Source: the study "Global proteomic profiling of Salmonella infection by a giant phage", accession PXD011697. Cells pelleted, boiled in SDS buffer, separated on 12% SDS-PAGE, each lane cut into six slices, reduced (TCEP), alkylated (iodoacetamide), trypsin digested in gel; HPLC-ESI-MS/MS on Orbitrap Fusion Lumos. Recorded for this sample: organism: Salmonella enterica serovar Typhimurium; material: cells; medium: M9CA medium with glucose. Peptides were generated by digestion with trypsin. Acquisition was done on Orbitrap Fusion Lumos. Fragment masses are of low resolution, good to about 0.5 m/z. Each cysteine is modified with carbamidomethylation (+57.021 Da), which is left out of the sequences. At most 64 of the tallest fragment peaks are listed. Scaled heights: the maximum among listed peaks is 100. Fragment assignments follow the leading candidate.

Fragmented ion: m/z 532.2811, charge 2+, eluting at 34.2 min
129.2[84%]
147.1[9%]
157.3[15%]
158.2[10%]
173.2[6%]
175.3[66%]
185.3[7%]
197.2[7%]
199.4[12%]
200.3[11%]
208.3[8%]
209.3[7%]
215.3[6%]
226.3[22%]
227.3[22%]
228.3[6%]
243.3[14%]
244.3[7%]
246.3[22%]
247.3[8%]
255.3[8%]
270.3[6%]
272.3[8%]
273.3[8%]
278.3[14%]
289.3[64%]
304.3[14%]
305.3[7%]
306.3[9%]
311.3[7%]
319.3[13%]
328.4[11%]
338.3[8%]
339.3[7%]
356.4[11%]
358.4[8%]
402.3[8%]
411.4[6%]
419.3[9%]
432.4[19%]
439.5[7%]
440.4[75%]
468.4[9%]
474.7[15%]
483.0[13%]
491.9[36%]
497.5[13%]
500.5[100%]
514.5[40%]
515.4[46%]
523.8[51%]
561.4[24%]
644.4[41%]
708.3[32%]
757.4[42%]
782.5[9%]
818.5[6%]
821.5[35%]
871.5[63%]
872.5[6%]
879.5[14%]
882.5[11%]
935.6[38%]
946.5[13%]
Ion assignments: 175.3 y1, 319.3 y3, 432.4 y4, 561.4 y5, 708.3 y6, 821.5 y7, 411.4 y7²⁺, 935.6 y8, 468.4 y8²⁺, 243.3 b2, 356.4 b3, 157.3 y1-H2O, 226.3 b2-NH3, 338.3 b3-H2O, 871.5 b8-H2O, 328.4 a3, 523.8 precursor-H2O²⁺
Suggested sequence: KNIM[Oxidation]ELSGR (prob. 99%)
Modified residues: oxidation on M4
Share of listed intensity explained: 33%
Bond coverage: 7 of 8
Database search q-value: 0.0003
Residues the ladder does not order: S7-G8